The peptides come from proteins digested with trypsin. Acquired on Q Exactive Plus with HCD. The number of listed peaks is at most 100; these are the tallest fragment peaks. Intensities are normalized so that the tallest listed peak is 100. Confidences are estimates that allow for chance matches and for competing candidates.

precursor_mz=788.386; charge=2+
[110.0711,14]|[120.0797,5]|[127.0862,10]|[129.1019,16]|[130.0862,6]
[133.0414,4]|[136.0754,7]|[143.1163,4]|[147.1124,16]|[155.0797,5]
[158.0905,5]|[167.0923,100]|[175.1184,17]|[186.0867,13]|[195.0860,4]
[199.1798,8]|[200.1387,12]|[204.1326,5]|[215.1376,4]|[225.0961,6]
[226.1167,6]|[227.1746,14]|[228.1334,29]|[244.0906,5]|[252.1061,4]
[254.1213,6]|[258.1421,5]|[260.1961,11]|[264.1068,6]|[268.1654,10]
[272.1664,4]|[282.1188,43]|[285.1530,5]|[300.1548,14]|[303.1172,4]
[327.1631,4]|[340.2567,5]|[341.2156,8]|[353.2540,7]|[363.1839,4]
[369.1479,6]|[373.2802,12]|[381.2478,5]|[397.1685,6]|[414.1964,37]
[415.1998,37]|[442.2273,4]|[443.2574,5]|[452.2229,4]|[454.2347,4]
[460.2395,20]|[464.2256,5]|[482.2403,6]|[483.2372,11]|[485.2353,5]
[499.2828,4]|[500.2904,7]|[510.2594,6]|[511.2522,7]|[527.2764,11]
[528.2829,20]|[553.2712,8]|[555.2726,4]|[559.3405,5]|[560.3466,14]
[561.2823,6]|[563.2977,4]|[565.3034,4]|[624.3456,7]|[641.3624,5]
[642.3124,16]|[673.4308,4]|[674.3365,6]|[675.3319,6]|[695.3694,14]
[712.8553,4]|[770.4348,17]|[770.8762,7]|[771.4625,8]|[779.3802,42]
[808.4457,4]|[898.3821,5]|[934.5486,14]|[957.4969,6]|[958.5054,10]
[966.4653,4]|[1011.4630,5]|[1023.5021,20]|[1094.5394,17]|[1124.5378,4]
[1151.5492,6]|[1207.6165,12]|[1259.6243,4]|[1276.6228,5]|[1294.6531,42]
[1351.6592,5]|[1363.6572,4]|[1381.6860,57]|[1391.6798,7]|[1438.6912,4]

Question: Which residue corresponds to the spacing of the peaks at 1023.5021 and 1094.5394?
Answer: It works out to 71.0373, which fits alanine (A) (residue mass 71.0371).

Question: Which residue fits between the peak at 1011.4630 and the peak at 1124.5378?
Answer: The match is leucine or isoleucine (L/I): gap 113.0748, residue mass 113.0841.

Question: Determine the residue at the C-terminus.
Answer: R (arginine).

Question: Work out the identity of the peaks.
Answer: 175.1184 = y1 +R | 452.2229 = y3 +NY | 565.3034 = y4 +I | 1023.5021 = y8 | 1094.5394 = y9 +A | 1207.6165 = y10 +L | 1294.6531 = y11 +S | 1381.6860 = y12 +S | 282.1188 = b2 +H[Carbamidomethyl]S | 369.1479 = b3 +S | 482.2403 = b4 +L | 553.2712 = b5 +A | 898.3821 = b8 +GC[Carbamidomethyl]Q | 1011.4630 = b9 +I | 1124.5378 = b10 +I | 158.0905 = y1-NH3 | 264.1068 = b2-H2O | 464.2256 = b4-H2O | 167.0923 = a1 | 254.1213 = a2 | 779.3802 = prec-H2O++ | 199.1798 = internal-II-CO | 200.1387 = internal-IN-CO | 227.1746 = internal-II | 228.1334 = internal-IN | 341.2156 = internal-IIN | 110.0711 = immonium H | 133.0414 = immonium C(cam) | 136.0754 = immonium Y

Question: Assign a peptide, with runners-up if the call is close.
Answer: H[Carbamidomethyl]SSLAGC[Carbamidomethyl]QIINYR 85% or something unlisted 15%

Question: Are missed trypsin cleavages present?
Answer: Missed sites: 0.